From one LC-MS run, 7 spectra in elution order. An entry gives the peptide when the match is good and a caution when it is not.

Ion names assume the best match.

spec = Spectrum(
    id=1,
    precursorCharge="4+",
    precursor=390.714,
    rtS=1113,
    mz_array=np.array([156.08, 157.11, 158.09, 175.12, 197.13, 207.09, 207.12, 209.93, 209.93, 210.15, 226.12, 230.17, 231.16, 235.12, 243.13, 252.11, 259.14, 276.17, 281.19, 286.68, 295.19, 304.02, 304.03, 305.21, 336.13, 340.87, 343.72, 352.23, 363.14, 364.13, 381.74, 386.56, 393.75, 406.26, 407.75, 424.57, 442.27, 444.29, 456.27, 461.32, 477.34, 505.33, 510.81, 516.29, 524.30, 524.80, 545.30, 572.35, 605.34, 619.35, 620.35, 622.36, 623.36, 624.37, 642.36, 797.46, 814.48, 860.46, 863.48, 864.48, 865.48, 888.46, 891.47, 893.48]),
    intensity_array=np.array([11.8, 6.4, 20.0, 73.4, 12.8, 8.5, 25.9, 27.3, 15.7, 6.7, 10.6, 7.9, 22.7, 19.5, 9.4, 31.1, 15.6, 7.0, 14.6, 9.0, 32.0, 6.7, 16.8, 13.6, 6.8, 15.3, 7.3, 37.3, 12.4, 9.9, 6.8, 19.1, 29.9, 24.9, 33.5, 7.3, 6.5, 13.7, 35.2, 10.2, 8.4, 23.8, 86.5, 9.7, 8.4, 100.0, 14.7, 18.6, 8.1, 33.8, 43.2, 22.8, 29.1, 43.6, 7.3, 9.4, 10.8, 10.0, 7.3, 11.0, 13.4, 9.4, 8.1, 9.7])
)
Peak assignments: 461.32 (b1 +[TMTpro]-R), 231.16 (b1++), 295.19 (b2++ +Q), 343.72 (b3++ +P), 814.48 (b4 +Q), 407.75 (b4++), 456.27 (b5++ +P), 524.80 (b6++ +H), 243.13 (y2-H2O), 572.35 (b2-NH3), 286.68 (b2-NH3++), 797.46 (b4-NH3), 516.29 (b6-NH3++), 305.21 (whole tag)
Peptide call: [TMTpro]-RQPQPHHNEL [99%]
Chemical formula: C61[13C]7H107N21[15N]2O19
Measured neutral mass: 1558.827 Da

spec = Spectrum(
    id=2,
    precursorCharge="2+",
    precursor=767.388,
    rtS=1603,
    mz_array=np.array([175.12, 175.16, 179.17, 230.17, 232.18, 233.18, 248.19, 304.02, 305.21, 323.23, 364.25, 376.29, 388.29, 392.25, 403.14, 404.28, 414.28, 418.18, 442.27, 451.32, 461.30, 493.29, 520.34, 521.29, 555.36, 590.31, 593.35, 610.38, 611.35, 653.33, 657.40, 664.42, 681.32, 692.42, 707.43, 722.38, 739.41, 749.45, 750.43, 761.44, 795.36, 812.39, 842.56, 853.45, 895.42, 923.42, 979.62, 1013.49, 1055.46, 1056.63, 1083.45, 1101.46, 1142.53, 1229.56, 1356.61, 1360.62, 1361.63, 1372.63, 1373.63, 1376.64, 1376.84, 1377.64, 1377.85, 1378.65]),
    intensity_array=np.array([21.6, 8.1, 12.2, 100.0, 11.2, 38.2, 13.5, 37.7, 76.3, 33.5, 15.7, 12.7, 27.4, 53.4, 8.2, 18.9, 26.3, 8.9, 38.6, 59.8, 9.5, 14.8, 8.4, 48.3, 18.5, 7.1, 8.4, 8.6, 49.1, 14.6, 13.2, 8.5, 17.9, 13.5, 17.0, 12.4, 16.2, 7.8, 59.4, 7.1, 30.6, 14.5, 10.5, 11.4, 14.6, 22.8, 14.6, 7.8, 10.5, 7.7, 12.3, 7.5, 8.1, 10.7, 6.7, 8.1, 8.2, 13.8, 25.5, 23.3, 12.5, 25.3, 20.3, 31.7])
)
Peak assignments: 451.32 (y1 +K[TMTpro]), 611.35 (y2 +C[Carbamidomethyl]), 739.41 (y3 +Q), 853.45 (y4 +N), 1013.49 (y5 +C[Carbamidomethyl]), 1142.53 (y6 +E), 392.25 (b1 +[TMTpro]-S), 521.29 (b2 +E), 681.32 (b3 +C[Carbamidomethyl]), 795.36 (b4 +N), 923.42 (b5 +Q), 1083.45 (b6 +C[Carbamidomethyl]), 722.38 (y3-NH3), 364.25 (a1), 493.29 (a2), 653.33 (a3), 895.42 (a5), 1055.46 (a6), 403.14 (int C[Carbamidomethyl]NQ), 305.21 (whole tag)
Peptide call: [TMTpro]-SEC[Carbamidomethyl]NQC[Carbamidomethyl]K[TMTpro] [99%]
Chemical formula: C49[13C]14H106N14[15N]4O21S2
Measured neutral mass: 1532.761 Da

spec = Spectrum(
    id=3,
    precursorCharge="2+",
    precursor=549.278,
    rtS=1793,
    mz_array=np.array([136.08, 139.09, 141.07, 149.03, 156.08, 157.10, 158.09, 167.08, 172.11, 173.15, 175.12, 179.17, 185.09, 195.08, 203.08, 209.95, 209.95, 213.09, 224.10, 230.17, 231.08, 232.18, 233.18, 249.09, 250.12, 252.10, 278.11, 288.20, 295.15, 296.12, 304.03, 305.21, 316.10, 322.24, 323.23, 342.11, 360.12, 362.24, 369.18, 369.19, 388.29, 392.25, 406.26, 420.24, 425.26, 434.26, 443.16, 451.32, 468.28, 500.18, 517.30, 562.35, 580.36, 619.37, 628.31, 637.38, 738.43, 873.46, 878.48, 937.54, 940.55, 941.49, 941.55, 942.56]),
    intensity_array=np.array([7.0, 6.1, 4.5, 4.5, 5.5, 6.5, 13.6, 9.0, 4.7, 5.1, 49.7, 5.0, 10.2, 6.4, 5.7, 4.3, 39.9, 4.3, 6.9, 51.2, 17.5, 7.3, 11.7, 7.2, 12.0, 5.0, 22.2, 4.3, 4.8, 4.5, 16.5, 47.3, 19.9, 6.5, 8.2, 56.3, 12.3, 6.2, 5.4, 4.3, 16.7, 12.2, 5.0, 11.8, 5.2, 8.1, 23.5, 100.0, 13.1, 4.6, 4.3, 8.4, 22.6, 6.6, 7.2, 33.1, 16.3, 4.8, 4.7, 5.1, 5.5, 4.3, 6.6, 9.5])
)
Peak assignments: 451.32 (y1 +K[TMTpro]), 637.38 (y3 +EG), 738.43 (y4 +T), 231.08 (b2 +[Acetyl]-MG), 360.12 (b3 +E), 619.37 (y3-H2O), 342.11 (b3-H2O), 443.16 (b4-H2O), 203.08 (a2), 305.21 (whole tag)
Peptide call: [Acetyl]-MGETEGK[TMTpro] [60%]; [Acetyl]-MGETGEK[TMTpro] [30%]
Measured neutral mass: 1096.541 Da

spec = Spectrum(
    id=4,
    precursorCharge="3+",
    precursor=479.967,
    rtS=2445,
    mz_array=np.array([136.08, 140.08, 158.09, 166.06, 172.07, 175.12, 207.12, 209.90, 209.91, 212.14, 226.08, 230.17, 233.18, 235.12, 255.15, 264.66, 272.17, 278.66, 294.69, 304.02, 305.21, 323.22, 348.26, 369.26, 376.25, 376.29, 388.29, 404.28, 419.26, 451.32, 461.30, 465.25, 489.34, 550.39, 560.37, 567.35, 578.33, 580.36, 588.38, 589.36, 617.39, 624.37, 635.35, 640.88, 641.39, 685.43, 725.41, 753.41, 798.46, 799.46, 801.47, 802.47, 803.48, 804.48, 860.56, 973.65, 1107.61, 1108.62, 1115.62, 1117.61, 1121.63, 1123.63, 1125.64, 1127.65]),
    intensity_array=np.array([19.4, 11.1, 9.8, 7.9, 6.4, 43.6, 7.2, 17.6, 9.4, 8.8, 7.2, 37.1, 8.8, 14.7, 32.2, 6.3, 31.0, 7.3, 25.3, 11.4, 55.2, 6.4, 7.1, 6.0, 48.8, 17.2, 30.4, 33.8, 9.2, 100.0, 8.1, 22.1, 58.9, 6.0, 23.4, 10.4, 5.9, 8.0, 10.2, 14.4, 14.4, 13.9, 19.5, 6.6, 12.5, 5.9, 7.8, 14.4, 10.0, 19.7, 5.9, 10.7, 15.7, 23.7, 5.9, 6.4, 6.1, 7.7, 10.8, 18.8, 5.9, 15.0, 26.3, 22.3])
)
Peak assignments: 175.12 (y1 +R), 272.17 (y2 +P), 860.56 (y5 +GVK[TMTpro]), 973.65 (y6 +L), 465.25 (b1 +[TMTpro]-C[Carbamidomethyl]), 578.33 (b2 +L), 635.35 (b3 +G), 158.09 (y1-NH3), 255.15 (y2-NH3), 305.21 (whole tag)
Peptide call: [TMTpro]-C[Carbamidomethyl]LGVK[TMTpro]PR [95%]
Chemical formula: C51[13C]14H114N14[15N]4O15S
Measured neutral mass: 1436.879 Da

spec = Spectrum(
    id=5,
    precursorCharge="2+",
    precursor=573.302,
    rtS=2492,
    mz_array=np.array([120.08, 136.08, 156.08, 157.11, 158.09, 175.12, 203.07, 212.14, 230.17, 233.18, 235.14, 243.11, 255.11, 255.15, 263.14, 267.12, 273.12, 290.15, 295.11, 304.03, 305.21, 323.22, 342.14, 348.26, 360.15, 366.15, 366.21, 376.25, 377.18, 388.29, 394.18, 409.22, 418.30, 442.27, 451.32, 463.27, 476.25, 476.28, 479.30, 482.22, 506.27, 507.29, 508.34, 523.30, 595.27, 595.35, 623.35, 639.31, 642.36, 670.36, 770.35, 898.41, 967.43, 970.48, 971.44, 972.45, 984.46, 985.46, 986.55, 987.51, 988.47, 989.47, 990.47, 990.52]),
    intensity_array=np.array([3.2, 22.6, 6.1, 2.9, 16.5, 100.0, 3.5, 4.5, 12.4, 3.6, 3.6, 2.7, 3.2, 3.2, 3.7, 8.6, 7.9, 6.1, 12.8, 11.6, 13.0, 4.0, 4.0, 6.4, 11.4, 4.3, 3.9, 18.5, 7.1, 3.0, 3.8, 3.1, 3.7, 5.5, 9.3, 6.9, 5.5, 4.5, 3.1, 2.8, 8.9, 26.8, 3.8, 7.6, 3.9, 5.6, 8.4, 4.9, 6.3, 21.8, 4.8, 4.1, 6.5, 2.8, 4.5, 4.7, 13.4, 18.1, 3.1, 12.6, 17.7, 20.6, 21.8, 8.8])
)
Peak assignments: 175.12 (y1 +R), 290.15 (y2 +D), 377.18 (y3 +S), 476.25 (y4 +V), 639.31 (y5 +Y), 770.35 (y6 +M), 376.25 (b1 +[TMTpro]-A), 507.29 (b2 +M), 670.36 (b3 +Y), 157.11 (y1-H2O), 158.09 (y1-NH3), 273.12 (y2-NH3), 360.15 (y3-NH3), 348.26 (a1), 479.30 (a2), 642.36 (a3), 203.07 (int SD), 235.14 (int YV-CO), 263.14 (int YV), 267.12 (int MY-CO), 295.11 (int MY), 394.18 (int MYV), 136.08 (immonium Y), 305.21 (whole tag)
Peptide call: [TMTpro]-AMYVSDR [99%]
Chemical formula: C43[13C]7H81N11[15N]2O15S
Measured neutral mass: 1144.589 Da

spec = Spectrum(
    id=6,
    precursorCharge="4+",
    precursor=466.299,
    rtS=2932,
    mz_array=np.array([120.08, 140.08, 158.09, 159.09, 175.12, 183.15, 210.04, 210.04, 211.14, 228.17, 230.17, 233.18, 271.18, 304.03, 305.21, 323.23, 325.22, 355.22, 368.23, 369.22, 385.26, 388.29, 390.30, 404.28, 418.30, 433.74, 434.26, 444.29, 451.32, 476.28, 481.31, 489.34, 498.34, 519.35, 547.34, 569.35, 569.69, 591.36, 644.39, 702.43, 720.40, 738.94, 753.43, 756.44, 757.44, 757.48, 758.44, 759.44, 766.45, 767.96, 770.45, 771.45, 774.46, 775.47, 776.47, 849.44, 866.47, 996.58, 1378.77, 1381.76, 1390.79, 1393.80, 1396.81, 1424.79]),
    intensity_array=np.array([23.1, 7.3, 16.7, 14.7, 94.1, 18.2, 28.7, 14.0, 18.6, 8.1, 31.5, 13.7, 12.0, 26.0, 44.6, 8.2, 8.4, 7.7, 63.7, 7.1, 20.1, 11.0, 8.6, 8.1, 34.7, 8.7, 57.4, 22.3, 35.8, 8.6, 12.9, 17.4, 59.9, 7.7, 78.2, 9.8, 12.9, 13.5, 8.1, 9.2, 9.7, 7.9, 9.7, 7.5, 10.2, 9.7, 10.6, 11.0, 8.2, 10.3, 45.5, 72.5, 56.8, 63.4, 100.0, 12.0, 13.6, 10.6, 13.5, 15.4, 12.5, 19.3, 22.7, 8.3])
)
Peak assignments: 451.32 (y1 +K[TMTpro]), 369.22 (b3++ +[TMTpro]-RFE), 866.47 (b4 +E), 433.74 (b4++), 591.36 (b2-NH3), 720.40 (b3-NH3), 849.44 (b4-NH3), 120.08 (immonium F), 305.21 (whole tag)
Peptide call: [TMTpro]-RFEELK[TMTpro]K[TMTpro] [90%]
Chemical formula: C67[13C]21H147N15[15N]6O21
Measured neutral mass: 1861.167 Da

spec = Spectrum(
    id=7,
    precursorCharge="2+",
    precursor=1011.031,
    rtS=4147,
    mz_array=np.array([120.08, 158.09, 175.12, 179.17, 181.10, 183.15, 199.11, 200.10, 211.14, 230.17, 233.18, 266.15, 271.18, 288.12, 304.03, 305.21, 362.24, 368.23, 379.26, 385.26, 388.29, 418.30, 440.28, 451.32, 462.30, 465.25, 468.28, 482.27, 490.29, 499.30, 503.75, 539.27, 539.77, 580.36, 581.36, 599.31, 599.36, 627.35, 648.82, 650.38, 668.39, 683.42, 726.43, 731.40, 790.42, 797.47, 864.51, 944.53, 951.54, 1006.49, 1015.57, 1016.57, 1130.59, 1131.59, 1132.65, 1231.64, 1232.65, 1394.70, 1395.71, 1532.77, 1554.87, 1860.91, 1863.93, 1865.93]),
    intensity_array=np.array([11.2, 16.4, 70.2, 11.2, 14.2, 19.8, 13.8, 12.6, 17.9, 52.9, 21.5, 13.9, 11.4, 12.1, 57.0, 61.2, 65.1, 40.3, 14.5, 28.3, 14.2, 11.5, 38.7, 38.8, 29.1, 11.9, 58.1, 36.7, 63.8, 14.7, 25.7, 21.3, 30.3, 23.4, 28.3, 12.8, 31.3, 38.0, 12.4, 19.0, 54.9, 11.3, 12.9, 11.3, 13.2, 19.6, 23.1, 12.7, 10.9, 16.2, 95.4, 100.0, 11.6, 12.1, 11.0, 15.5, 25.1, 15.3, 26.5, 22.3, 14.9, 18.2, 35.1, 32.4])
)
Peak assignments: 175.12 (y1 +R), 385.26 (y3 +PL), 499.30 (y4 +N), 726.43 (y6 +QV), 797.47 (y7 +A), 944.53 (y8 +F), 1015.57 (y9 +A), 1130.59 (y10 +D), 1231.64 (y11 +T), 1394.70 (y12 +Y), 362.24 (b1 +[TMTpro]-G), 490.29 (b2 +Q), 627.35 (b3 +H), 790.42 (b4 +Y), 1006.49 (b6 +TD), 539.27 (b7++ +A), 158.09 (y1-NH3), 271.18 (y2-NH3), 368.23 (y3-NH3), 482.27 (y4-NH3), 462.30 (a2), 599.36 (a3), 288.12 (int TDA), 120.08 (immonium F), 305.21 (whole tag), 1016.57 (y9 isotope), 1131.59 (y10 isotope)
Peptide call: [TMTpro]-GQHYTDAFAQVNPLR [99%]
Chemical formula: C84[13C]7H138N24[15N]2O26
Measured neutral mass: 2020.047 Da

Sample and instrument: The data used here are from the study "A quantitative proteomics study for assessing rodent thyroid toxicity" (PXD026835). Organism(s): Rattus norvegicus. Conditions of this sample: strain: Wistar (RjHan:WI), male; material: liver; fraction: 1. The sample was digested using trypsin. Fragment spectra were generated by HCD and measured on Q Exactive HF.